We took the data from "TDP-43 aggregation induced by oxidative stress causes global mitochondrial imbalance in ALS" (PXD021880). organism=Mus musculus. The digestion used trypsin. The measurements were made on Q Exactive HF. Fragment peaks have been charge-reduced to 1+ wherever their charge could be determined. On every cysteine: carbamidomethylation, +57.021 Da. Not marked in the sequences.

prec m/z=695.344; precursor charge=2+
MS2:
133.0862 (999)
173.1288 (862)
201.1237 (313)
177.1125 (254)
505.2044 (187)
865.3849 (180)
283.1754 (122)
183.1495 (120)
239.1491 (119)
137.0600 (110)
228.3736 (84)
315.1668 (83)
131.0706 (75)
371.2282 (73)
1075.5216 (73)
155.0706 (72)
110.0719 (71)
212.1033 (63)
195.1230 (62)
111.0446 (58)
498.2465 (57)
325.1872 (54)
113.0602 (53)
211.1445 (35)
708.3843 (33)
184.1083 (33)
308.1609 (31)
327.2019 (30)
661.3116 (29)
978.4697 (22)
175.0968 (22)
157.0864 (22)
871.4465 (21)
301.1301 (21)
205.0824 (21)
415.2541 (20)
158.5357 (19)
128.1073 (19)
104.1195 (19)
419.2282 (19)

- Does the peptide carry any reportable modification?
  The answer is no.

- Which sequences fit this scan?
  SINPLGGFVHYGE - 0.99

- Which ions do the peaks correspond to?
  Imm-H 110.0719; a2 173.1288; b2 201.1237; y2 205.0824; b3 315.1668; int(INP) 325.1872; y4 505.2044; y8 865.3849; y9 978.4697; y10 1075.5216

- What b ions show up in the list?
  b2 and b3.